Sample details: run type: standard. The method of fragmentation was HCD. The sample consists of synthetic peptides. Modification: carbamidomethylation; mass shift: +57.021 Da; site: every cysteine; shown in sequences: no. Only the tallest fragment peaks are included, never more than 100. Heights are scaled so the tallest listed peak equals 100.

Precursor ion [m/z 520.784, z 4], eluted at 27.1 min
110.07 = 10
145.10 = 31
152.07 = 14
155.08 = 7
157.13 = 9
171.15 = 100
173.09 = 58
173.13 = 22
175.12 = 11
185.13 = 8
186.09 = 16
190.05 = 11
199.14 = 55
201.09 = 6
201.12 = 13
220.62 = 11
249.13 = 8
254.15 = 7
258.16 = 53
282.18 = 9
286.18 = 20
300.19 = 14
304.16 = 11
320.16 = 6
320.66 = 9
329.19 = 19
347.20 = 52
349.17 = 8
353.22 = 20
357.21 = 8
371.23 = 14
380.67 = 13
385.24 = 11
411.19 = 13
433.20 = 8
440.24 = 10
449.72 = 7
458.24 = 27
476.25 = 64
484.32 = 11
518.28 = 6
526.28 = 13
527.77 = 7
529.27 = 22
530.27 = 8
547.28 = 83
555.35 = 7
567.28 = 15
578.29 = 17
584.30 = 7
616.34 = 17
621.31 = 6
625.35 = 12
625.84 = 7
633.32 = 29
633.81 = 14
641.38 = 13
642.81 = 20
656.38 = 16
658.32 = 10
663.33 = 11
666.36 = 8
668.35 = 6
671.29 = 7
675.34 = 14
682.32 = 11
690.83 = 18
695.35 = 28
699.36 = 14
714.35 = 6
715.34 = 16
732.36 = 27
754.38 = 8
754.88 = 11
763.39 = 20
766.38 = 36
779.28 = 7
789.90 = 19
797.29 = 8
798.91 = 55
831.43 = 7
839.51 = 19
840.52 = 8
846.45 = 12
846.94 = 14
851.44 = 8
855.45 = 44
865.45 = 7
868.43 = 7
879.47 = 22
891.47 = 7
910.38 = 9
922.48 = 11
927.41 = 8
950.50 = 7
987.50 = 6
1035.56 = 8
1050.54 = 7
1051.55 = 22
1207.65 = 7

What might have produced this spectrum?
VVTALAQRPPTDVGQAEATR - high

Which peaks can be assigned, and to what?
145.10 = int. TA-CO; 155.08 = int. TA-H2O; 157.13 = int. AL-CO; 171.15 = a2; 173.09 = int. TA; 173.13 = int. VT-CO; 175.12 = y1; 185.13 = int. AL; 186.09 = int. GQ; 199.14 = b2; 201.09 = int. AE; 201.12 = int. VT; 258.16 = y2-H2O; 282.18 = b3-H2O; 286.18 = int. TAL; 300.19 = b3; 329.19 = y3-H2O; 347.20 = y3; 353.22 = b4-H2O; 357.21 = int. TALA; 371.23 = b4; 385.24 = int. VTAL; 411.19 = int. PPTD; 458.24 = y4-H2O; 476.25 = y4; 484.32 = b5; 529.27 = y5-H2O; 547.28 = y5; 555.35 = b6; 616.34 = b12-H2O^2; 621.31 = y12^2; 625.35 = b12^2; 658.32 = y6-NH3; 666.36 = b13-NH3^2; 675.34 = y6; 699.36 = y13^2; 714.35 = y7-H2O; 715.34 = y7-NH3; 732.36 = y7; 754.38 = y14-H2O^2; 754.88 = y14-NH3^2; 763.39 = y14^2; 789.90 = y15-H2O^2; 798.91 = y15^2; 831.43 = y8; 839.51 = b8; 846.45 = y16-H2O^2; 846.94 = y16-NH3^2; 855.45 = y16^2

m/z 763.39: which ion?
That peak, m/z 763.39, is y14^2: the last 14 residues (QRPPTDVGQAEATR), charge 2+.

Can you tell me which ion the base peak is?
m/z 171.15 is identified as a2, representing the first 2 residues (VV), charge 1+, minus CO.

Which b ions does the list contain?
b2, b3, b4, b5, b6, b8 and b12.